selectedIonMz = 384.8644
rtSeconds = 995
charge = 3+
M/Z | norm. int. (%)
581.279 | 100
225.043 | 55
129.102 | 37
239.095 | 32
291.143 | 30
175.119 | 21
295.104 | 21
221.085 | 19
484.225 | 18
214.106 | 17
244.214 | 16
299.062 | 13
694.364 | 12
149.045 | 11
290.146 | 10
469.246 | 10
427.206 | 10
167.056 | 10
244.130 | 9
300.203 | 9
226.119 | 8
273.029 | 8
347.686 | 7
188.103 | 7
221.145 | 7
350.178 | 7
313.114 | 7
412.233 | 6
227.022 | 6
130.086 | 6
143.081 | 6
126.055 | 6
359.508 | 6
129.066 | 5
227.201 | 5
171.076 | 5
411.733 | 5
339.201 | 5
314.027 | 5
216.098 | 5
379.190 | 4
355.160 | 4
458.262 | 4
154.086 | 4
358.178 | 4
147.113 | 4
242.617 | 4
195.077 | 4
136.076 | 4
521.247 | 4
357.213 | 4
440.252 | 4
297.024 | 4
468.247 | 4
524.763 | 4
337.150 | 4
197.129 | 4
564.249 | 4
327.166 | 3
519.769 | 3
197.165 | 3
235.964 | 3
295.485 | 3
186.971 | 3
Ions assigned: 175.119 y1, 290.146 y2, 427.206 y3, 214.106 y3²⁺, 484.225 y4, 242.617 y4²⁺, 581.279 y5, 291.143 y5²⁺, 694.364 y6, 347.686 y6²⁺, 411.733 y7²⁺, 469.246 y8²⁺, 519.769 y9²⁺, 216.098 b2, 564.249 y5-NH3, 313.114 b3-H2O, 188.103 a2, 379.190 precursor-NH3³⁺, 244.130 int(DK), 357.213 int(DKL), 458.262 int(TDKL)
Best match: NTDKLPGHDR 0.99
Mods: none
Elemental formula: C47H77N17O17
Share of listed intensity explained: 44%
Bonds covered: 9 of 9
Precursor neutral mass: 1151.571 Da
Residues whose order the peaks leave open: none

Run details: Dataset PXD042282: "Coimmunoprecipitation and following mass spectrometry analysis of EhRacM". Species: Entamoeba histolytica HM-1:IMSS. Conditions of this sample: strain: HM-1:IMSS; material: trophozoites; genotype: empty vector (pEhEx-HA mock); treatment: DSP crosslinking; medium: BIS medium; extract: anti-HA co-immunoprecipitation eluate. The digest was prepared with trypsin. Instrument = Orbitrap Fusion Lumos.